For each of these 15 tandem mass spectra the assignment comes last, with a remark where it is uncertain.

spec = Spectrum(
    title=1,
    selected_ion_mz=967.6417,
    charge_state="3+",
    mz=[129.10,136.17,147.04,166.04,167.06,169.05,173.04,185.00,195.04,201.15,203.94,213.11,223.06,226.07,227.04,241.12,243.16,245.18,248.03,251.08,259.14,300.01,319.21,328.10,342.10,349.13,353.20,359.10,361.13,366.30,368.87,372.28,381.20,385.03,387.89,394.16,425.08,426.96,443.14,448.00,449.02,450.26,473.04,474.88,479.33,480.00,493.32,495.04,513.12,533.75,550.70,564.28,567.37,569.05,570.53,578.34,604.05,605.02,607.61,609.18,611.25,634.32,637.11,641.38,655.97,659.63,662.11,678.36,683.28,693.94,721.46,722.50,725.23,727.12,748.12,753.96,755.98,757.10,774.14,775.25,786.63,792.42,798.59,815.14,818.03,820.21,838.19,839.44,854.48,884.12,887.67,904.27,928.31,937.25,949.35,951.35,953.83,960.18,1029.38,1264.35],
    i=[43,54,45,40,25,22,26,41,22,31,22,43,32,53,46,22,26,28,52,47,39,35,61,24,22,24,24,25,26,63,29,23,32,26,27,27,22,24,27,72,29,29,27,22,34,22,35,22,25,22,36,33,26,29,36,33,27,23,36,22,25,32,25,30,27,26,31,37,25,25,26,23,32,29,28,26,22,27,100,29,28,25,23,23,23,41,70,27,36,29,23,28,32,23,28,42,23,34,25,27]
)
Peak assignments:
y3 +GSR 319.21
y4 +E 448.00
y6 +GE 634.32
b2 +IH 251.08
b3 +D 366.30
b4 +L 479.33
b8 951.35
a2 223.06
b7 or y14++ 838.19
y4 iso1 449.02
Assignment: IHDLEDDLEM(+15.99)S(+79.97)S(+79.97)DAS(+79.97)DAS(+79.97)GEEGSR - 90%
Modifications: oxidation on M10, phosphorylation on S11, phosphorylation on S12, phosphorylation on S15 and phosphorylation on S18 | Chemical formula: C100H161N29O61P4S | Intensity explained: 15% | Species: Mus musculus | Neutral mass: 2899.903 Da

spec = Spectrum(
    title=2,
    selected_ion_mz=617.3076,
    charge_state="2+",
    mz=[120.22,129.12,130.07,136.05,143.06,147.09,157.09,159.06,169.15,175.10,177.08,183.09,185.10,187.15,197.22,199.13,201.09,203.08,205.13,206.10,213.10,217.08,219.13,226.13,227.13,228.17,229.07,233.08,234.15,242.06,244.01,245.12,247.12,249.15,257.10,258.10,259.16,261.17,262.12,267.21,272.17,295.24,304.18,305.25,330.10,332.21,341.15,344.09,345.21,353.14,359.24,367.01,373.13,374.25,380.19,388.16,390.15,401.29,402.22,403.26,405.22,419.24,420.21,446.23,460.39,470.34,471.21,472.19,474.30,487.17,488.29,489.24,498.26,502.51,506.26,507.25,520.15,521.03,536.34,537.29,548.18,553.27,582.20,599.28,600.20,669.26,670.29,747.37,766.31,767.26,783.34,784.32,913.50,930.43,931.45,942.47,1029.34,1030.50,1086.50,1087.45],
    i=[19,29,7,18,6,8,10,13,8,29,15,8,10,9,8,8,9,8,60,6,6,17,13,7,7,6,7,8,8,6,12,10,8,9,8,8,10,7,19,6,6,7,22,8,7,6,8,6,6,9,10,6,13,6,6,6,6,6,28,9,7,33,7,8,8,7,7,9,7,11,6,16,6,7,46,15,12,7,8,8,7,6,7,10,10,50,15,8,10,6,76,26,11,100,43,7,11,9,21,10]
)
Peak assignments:
y1 +R 175.10
y2 +S 262.12
y6 670.29
y7 +I 783.34
y8 +M(+15.99) 930.43
b2 +GF 205.13
b3 +V 304.18
y1-H2O 157.09
y9-H2O++ 506.26
b2-H2O 187.15
a2 177.08
y7 iso1 784.32
y8 iso1 931.45
Assignment: GFVM(+15.99)ISPSHSR - 99%
Modifications: oxidation on M4 | Chemical formula: C53H84N16O16S | Intensity explained: 35% | Neutral mass: 1232.601 Da

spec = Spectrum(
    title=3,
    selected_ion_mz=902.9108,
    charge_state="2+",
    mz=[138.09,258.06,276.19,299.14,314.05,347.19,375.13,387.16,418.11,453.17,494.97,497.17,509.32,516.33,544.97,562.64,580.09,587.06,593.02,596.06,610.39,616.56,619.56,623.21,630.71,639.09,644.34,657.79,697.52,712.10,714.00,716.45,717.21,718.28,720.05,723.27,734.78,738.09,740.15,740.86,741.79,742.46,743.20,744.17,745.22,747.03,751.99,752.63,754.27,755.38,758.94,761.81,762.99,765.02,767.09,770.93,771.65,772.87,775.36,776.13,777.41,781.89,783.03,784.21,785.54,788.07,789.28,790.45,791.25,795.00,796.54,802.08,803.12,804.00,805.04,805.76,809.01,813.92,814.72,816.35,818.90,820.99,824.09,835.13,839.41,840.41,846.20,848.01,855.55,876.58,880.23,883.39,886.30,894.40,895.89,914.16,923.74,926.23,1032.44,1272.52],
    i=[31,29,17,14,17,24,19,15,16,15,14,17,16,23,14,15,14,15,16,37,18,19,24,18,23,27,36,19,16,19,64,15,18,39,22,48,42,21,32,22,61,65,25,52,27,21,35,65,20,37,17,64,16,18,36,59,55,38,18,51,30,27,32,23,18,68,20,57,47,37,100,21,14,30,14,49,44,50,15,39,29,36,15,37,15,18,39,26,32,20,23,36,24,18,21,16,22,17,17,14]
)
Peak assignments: -
Assignment: unassigned
Neutral mass: 1803.807 Da

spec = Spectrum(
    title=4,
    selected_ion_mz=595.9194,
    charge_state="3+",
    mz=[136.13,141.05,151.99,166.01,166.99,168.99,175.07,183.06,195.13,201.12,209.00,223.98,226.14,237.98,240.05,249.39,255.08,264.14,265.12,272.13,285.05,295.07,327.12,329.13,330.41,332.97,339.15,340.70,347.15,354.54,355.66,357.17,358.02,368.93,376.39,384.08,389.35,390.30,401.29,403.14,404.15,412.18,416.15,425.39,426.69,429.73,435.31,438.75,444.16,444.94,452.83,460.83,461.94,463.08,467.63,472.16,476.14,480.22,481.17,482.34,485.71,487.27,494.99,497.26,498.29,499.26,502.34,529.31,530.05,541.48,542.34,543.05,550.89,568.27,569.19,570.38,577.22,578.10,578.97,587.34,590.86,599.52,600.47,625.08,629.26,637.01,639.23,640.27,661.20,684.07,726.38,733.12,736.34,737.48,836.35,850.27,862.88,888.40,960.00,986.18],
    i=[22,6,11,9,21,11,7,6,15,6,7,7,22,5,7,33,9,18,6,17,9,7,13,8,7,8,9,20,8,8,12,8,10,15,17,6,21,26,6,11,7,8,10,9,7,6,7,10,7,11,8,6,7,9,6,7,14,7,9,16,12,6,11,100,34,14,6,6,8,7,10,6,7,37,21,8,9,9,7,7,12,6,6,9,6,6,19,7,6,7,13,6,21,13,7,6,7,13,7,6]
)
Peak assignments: -
Assignment: not identified
Neutral mass: 1784.736 Da

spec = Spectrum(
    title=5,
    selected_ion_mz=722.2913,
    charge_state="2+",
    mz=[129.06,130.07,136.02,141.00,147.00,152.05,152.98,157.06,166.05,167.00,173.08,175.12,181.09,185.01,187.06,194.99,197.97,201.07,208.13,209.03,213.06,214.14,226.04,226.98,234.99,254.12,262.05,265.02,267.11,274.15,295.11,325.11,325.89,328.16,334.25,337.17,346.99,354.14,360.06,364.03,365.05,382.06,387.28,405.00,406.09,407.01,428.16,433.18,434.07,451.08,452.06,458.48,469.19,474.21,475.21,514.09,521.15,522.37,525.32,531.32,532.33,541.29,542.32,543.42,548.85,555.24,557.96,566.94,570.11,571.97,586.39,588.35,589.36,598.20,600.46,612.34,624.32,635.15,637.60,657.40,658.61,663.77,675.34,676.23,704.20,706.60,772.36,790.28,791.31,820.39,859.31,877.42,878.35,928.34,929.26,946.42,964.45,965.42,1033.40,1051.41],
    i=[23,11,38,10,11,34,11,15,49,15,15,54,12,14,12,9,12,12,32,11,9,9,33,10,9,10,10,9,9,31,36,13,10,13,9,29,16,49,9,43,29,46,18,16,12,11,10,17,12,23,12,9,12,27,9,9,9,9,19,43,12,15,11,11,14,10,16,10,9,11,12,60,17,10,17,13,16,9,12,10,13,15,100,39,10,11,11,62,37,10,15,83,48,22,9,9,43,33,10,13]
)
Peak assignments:
y1 +R 175.12
y2 +V 274.15
y3 +I 387.28
y4 +S 474.21
y5 +G 531.32
y6 +G 588.35
y7 +S 675.34
y8 +D 790.28
y9 +S 877.42
y10 +S 964.45
y11 +S 1051.41
b2 +(-17.03)-QN 226.04
y1-H2O 157.06
y8-H2O 772.36
y10-H2O 946.42
b2-H2O 208.13
b3-H3PO4 295.11
b4-H3PO4 382.06
b5-H3PO4 469.19
a2 197.97
y4 iso1 475.21
y5 iso1 532.33
y6 iso1 589.36
y7 iso1 676.23
y8 iso1 791.31
y9 iso1 878.35
y10 iso1 965.42
Assignment: (-17.03)-QNS(+79.97)SSSDSGGSIVR - 95% / (-17.03)-QNSS(+79.97)SSDSGGSIVR - 5%
The site of the modification is ambiguous.
Modifications: ammonia loss on the N-terminus and phosphorylation on S3 | Chemical formula: C52H87N18O28P | Intensity explained: 47% | Species: Mus musculus | Neutral mass: 1442.568 Da

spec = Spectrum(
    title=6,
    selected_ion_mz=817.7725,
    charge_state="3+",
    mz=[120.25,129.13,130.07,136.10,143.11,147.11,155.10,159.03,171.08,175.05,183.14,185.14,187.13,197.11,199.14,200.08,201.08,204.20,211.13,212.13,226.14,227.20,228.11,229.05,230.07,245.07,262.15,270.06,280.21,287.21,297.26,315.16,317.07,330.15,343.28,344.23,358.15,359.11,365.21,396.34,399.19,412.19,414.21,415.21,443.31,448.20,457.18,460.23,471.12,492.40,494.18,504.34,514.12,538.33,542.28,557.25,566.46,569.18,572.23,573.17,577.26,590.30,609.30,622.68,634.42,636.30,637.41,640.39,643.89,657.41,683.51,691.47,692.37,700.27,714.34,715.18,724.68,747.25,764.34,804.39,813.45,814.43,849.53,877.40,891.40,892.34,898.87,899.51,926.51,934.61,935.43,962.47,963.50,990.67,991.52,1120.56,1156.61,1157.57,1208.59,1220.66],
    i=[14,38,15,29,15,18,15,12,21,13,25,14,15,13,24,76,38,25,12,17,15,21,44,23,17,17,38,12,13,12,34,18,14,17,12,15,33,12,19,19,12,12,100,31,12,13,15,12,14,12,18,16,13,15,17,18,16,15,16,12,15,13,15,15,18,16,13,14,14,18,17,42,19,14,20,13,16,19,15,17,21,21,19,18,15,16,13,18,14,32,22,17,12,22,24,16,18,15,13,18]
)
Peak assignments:
y1 +K 147.11
y2 +G 204.20
y3 +L 317.07
y4 +P 414.21
y5 +Y 577.26
y6 +G 634.42
y7 +G 691.47
y8 +L 804.39
y9 +S 891.40
y10 +A 962.47
y12 +SA 1120.56
b2 +NI 228.11
b3 +S 315.16
b5 +M(+15.99)K 590.30
b6++ +P 344.23
b10++ 566.46
y1-H2O 129.13
b2-NH3 211.13
b3-H2O 297.26
a2 200.08
a3 287.21
immonium F 120.25
immonium Y 136.10
y4 iso1 415.21
y7 iso1 692.37
y10 iso1 963.50
Assignment: NISM(+15.99)KPPISFLSSAASLGGYPLGK - 98%
Modifications: oxidation on M4 | Chemical formula: C111H179N27O33S | Intensity explained: 35% | Species: Mus musculus | Neutral mass: 2450.296 Da

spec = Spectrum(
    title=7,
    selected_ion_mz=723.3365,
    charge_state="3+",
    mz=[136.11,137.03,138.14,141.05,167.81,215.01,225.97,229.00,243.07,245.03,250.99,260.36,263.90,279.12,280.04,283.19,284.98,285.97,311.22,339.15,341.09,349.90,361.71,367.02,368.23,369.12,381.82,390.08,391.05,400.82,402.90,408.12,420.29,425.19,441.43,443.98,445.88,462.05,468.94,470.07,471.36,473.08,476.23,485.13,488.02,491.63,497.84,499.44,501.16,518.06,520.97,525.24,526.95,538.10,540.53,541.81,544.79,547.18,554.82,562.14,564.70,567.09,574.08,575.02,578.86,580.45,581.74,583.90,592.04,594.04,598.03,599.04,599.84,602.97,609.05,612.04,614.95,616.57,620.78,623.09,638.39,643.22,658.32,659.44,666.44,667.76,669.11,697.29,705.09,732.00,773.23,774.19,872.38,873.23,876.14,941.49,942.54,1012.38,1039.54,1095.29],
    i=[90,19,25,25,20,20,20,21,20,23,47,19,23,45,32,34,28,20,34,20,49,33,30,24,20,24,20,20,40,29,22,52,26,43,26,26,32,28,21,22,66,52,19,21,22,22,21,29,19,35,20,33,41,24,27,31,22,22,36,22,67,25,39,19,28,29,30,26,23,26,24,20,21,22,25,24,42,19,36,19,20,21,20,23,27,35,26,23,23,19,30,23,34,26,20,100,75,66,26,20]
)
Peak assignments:
y3 +NSK(+42.01) 390.08
y4 +Q 518.06
y17++ 872.38
b5++ 311.22
b12++ 583.90
immonium Y 136.11
Assignment: (+42.01)-DKHTPCGTGGGIGYVYQNSK(+42.01) isolated at M+2 - 60% / DK(+42.01)HTPCGTGGGIGYVYQNSK(+42.01) isolated at M+2 - 35%
The site of the modification is ambiguous.
Neutral mass: 2166.988 Da (M+2 peak)

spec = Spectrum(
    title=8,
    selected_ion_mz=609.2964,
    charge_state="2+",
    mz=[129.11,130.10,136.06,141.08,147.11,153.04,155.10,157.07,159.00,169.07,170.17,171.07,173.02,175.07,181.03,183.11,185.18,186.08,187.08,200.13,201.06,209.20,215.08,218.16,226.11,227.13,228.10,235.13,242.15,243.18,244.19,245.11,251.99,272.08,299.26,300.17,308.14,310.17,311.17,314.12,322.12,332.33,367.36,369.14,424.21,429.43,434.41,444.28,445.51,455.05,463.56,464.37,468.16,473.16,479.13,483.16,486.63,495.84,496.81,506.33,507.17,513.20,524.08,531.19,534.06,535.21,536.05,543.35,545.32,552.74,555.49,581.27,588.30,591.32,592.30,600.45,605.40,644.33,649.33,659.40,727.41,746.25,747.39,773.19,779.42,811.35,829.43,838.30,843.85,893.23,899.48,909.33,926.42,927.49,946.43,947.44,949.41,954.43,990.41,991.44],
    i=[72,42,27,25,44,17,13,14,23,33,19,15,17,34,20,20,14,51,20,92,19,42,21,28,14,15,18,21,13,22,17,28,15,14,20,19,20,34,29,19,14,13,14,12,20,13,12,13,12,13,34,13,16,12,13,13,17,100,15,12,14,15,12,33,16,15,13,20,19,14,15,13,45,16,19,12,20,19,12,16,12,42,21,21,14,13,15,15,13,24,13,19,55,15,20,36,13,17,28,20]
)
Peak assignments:
y1 +K 147.11
y2 +A 218.16
y5 +PSE 531.19
y6 +G 588.30
y7 +A 659.40
y8 +S 746.25
y10 +PM(+15.99) 990.41
y10++ 495.84
b2 +NI 228.10
y1-H2O 129.11
y5-H2O 513.20
b3-NH3 308.14
a2 200.13
precursor-H2O++ 600.45
y8 iso1 747.39
y10 iso1 991.44
Assignment: NIPM(+15.99)SAGPSEAK - 99%
Modifications: oxidation on M4 | Chemical formula: C50H84N14O19S | Intensity explained: 27% | Species: Mus musculus | Neutral mass: 1216.578 Da

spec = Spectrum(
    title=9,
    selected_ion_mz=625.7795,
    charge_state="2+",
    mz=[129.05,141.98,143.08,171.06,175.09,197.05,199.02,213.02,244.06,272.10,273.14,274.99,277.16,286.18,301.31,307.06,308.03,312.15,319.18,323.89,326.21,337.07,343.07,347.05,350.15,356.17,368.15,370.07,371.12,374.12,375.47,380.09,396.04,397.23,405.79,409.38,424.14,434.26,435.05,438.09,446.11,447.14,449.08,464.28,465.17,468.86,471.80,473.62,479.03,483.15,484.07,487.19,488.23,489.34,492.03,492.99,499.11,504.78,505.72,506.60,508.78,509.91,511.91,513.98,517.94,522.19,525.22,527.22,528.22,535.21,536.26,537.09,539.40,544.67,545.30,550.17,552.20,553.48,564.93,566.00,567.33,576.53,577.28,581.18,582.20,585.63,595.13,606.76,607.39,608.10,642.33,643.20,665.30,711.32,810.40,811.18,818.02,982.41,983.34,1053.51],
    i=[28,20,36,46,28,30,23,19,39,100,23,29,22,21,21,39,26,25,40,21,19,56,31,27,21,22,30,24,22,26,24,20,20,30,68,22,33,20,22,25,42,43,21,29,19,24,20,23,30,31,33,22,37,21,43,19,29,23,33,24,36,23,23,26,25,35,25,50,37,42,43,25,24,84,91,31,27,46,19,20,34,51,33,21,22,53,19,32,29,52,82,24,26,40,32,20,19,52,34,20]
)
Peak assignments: -
Assignment: no reliable match
Neutral mass: 1249.544 Da

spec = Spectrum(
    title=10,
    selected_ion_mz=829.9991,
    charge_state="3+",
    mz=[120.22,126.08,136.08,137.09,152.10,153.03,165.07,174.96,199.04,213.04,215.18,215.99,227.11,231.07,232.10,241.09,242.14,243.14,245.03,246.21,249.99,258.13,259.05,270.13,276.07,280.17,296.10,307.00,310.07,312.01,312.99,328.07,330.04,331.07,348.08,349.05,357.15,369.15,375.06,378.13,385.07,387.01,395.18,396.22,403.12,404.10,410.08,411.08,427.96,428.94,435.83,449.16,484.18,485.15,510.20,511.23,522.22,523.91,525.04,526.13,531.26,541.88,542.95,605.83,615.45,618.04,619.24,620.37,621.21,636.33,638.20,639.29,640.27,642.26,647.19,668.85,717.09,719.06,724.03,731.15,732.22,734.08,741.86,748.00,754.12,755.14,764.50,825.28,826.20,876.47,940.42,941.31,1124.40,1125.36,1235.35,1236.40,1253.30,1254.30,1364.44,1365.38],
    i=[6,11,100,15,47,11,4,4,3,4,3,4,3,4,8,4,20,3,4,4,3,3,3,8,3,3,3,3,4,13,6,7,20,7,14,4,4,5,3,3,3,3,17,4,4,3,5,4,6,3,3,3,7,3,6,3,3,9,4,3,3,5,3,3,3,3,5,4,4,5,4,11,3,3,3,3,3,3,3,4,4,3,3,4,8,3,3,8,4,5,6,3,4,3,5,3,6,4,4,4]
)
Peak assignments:
y2 +GR 232.10
y3 +Y 395.18
y4 +D 510.20
y5 +E 639.29
y7 +AD 825.28
y8 +D 940.42
b2 +K(+42.01)V 270.13
b3 +V 369.15
b4 +D 484.18
y5-H2O 621.21
y10-H3PO4 1124.40
b15-H3PO4++ 876.47
a2 242.14
immonium Y 136.08
y3 iso1 396.22
b4 iso1 485.15
y4 iso1 511.23
y5 iso1 640.27
y7 iso1 826.20
y10-H3PO4 iso1 1125.36
Assignment: K(+42.01)VVDYSQFQES(+79.97)DDADEDYGR - 60% / K(+42.01)VVDYS(+79.97)QFQESDDADEDYGR - 30% / (+42.01)-KVVDYSQFQES(+79.97)DDADEDYGR - 5%
The site of the modification is ambiguous.
Species: Mus musculus | Neutral mass: 2486.975 Da

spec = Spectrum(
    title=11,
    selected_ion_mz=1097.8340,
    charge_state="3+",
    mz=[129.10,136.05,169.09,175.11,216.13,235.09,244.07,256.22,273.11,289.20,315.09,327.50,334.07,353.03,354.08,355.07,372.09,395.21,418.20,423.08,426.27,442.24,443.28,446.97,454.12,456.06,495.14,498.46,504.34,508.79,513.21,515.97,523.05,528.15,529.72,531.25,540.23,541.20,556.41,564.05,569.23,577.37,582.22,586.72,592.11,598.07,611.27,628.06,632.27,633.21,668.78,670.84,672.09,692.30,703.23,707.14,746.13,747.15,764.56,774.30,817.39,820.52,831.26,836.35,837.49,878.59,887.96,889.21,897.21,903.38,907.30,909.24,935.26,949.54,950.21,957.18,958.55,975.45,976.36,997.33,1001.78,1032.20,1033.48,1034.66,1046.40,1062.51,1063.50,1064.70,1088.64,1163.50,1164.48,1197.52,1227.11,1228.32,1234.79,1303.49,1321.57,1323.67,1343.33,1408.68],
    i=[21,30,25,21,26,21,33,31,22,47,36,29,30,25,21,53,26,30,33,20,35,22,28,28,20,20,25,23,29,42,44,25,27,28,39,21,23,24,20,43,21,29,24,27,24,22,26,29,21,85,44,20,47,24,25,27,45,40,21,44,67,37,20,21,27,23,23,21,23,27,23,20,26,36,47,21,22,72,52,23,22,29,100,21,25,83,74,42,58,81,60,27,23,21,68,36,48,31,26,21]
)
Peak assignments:
y1 +R 175.11
y3 +GG 289.20
y4 +E 418.20
y6 +SQ 633.21
y8 +AL 817.39
y10 +GT 975.45
y11 +S 1062.51
y12 +T 1163.50
y12++ 582.22
y14 +SA 1321.57
y15 +S 1408.68
y20++ 949.54
y27++ 1303.49
b2 +QS 216.13
b3 +G 273.11
b4 +V 372.09
b5 +A 443.28
b6-NH3 540.23
immonium Y 136.05
y10 iso1 976.36
y12 iso1 1164.48
Assignment: QSGVANEGTDTGYLPASSM(+15.99)SSATSGTALSQEGGR isolated at M+1 - 95% / QSGVAN(+0.98)EGTDTGYLPASSM(+15.99)SSATSGTALSQEGGR - 5%
Either deamidation, or the instrument picked a heavier isotope.
Modifications: oxidation on M19 | Chemical formula: C131H212N40O57S | Intensity explained: 28% | Species: Mus musculus | Neutral mass: 3290.480 Da (M+1 peak)

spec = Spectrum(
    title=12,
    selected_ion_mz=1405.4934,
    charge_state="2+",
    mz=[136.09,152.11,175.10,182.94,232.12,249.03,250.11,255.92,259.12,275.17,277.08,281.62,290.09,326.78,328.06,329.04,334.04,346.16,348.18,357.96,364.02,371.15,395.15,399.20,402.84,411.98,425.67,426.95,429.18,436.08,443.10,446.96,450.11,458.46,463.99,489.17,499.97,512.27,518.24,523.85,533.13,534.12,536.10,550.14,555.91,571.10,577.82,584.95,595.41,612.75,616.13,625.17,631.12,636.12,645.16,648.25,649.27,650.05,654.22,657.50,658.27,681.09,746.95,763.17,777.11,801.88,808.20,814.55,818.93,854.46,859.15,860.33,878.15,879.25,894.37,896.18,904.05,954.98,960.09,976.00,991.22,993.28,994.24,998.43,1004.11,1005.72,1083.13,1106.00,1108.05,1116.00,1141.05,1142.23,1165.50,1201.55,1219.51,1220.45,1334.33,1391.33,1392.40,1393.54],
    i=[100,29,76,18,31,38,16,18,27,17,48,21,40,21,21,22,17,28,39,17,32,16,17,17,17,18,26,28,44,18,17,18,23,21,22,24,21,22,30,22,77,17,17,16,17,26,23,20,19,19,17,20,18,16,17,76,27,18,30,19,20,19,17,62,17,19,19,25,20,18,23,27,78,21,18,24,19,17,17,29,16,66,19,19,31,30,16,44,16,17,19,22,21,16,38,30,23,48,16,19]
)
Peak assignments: -
Assignment: no confident match
Neutral mass: 2808.972 Da

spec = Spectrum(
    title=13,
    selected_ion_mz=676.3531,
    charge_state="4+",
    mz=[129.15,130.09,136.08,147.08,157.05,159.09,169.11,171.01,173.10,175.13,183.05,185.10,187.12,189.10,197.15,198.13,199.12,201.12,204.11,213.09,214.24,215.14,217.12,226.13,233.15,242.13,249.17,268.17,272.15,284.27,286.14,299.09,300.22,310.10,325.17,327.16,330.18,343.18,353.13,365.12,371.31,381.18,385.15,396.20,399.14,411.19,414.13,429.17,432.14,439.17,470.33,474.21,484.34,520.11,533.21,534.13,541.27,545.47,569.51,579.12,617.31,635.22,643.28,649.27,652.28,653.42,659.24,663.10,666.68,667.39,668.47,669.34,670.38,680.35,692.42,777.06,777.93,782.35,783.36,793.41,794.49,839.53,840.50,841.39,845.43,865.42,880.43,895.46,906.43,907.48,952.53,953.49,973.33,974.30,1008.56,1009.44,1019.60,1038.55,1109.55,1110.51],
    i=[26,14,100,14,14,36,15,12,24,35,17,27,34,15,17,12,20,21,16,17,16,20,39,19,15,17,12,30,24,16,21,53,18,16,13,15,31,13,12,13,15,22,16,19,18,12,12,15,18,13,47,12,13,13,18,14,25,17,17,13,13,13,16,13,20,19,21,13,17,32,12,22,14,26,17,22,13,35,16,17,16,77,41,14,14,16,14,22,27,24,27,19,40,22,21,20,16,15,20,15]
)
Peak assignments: -
Assignment: not identified
Neutral mass: 2701.383 Da

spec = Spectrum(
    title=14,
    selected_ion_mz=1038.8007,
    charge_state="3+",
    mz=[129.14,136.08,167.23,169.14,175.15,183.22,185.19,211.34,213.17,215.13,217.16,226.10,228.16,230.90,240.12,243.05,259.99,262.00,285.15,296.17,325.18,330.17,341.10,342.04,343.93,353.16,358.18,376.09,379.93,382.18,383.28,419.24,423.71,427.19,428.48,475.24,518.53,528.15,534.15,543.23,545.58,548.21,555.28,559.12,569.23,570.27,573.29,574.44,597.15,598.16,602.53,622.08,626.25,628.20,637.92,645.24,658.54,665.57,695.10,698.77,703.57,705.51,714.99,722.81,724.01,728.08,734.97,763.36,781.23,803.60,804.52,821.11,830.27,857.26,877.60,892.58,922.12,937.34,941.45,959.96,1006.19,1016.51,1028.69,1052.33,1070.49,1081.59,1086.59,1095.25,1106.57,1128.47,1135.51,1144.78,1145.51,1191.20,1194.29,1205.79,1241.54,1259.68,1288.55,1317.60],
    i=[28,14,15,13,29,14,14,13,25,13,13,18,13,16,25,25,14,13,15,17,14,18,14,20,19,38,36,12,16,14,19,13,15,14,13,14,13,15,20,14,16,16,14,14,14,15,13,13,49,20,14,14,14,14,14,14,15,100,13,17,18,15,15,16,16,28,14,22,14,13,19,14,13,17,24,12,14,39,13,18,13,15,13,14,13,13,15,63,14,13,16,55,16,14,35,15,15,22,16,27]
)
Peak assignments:
y1 +R 175.15
y3 +LM 419.24
y4 +E 548.21
y10++ 665.57
y17++ 1095.25
y18++ +V 1144.78
y19++ +V 1194.29
y20++ +M 1259.68
b2 +(-17.03)-QQ 240.12
b3 +L 353.16
b5 +ED 597.15
b10 1128.47
b11 +L 1241.54
a3 325.18
y14++ or b23+++ 937.34
b5 iso1 598.16
Assignment: (-17.03)-QQLEDMVVDSLQWDDHREETEELMR - 99%
Modifications: cyclisation to pyroglutamate on the N-terminus | Chemical formula: C130H200N36O49S2 | Intensity explained: 29% | Neutral mass: 3113.380 Da

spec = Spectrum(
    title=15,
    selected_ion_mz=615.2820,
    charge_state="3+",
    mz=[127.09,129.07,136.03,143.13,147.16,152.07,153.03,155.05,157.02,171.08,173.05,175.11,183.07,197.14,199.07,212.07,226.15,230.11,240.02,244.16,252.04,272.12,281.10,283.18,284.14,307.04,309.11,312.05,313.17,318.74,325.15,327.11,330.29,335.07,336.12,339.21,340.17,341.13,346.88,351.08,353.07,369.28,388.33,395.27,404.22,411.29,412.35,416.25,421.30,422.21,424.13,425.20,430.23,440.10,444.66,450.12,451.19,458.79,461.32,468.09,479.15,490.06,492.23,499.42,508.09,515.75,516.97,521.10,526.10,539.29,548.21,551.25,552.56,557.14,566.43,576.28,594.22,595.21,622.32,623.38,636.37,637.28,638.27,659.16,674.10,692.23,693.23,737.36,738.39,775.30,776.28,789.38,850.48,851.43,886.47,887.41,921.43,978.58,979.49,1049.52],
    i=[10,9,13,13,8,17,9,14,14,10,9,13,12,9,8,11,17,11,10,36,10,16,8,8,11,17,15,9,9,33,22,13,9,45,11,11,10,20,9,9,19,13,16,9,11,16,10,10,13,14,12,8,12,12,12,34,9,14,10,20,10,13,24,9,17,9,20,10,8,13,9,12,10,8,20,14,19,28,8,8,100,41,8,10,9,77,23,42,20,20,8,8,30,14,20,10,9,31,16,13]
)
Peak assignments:
y1 +R 175.11
y3 +HV 411.29
y4 +Q 539.29
y5 +P 636.37
y5++ 318.74
y6 +T 737.36
y7 +L 850.48
y9 +GA 978.58
y9++ 490.06
y10 +A 1049.52
b2 +(-17.03)-QA 183.07
b5-H2O 548.21
a2 155.05
y6 iso1 738.39
y7 iso1 851.43
y9 iso1 979.49
Assignment: (-17.03)-QAS(+79.97)TDAGTAGALTPQHVR - 65% / (-17.03)-QAST(+79.97)DAGTAGALTPQHVR - 20% / (-17.03)-QASTDAGT(+79.97)AGALTPQHVR - 10%
The site of the modification is ambiguous.
Species: Mus musculus | Neutral mass: 1842.824 Da

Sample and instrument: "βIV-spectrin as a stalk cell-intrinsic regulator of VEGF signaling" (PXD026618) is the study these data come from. Sample source (organism): Mus musculus. Instrument used: Orbitrap Fusion Lumos. MS2 resolution: low (0.5 m/z tolerance).